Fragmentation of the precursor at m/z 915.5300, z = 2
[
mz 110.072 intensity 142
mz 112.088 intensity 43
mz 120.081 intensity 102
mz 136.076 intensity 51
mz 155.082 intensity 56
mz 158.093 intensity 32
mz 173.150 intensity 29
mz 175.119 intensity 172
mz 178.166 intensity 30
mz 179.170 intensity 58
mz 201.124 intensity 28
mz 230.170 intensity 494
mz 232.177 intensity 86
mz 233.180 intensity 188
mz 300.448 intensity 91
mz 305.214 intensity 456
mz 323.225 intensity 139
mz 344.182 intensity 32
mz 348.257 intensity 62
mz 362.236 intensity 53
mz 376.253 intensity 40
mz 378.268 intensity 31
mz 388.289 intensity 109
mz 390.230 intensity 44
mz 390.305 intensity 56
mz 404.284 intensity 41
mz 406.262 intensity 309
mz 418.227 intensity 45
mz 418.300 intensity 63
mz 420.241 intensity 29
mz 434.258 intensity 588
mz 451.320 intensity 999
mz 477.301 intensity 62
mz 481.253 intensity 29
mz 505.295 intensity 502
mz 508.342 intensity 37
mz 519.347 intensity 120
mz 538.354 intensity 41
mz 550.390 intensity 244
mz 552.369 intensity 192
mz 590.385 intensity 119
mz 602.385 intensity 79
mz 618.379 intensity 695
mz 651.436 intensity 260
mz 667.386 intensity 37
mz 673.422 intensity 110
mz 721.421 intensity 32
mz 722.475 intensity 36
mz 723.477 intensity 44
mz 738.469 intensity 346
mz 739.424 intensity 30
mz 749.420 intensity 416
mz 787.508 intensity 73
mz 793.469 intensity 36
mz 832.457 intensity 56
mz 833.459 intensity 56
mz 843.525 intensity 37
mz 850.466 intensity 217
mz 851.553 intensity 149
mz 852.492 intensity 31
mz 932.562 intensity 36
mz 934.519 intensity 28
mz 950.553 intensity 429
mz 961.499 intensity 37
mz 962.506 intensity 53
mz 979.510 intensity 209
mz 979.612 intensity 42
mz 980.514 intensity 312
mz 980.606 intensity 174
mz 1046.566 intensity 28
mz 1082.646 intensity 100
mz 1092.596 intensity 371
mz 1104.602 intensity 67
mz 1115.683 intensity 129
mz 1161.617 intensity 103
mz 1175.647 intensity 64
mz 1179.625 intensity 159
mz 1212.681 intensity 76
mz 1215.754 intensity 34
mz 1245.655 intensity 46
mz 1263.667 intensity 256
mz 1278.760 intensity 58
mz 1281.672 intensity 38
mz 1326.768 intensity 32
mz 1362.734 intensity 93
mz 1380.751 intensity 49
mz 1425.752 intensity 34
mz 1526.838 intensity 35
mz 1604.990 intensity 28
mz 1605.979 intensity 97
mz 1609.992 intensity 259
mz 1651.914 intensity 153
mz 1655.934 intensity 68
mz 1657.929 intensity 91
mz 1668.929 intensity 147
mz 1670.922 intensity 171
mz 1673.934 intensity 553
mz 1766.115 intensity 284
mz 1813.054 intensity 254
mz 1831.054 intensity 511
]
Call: [+304.2071]-EALMTELSTVK[+304.2071] - 99%
PTMs: a TMTpro tag on the N-terminus and a TMTpro tag on K11
Precursor mass error: -0.6 ppm
Intensity explained: 45%
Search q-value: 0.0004
Protein: Early endosome antigen 1 (EEA1, Q15075)
Taxon: Homo sapiens
Residues whose order the peaks leave open: none
Annotated peaks: {"201.12": "LS internal", "305.21": "intact tag", "344.18": "TEL internal", "406.26": "a1", "434.26": "b1", "451.32": "y1", "477.30": "a2", "505.30": "b2", "550.39": "y2", "590.39": "a3", "618.38": "b3", "651.44": "y3", "721.42": "a4", "738.47": "y4", "749.42": "b4", "832.46": "b5-H2O", "833.46": "b5-H2O iso1", "850.47": "b5", "851.55": "y5", "961.50": "b6-H2O", "979.51": "b6", "1092.60": "b7", "1161.62": "b8-H2O", "1179.63": "b8", "1212.68": "y8"}

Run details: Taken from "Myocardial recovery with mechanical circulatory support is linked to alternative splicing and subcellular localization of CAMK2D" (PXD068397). The sample comes from Homo sapiens. enzyme=trypsin. Acquisition instrument: Q Exactive HF-X. Note that fragments of known charge are reported as if singly charged.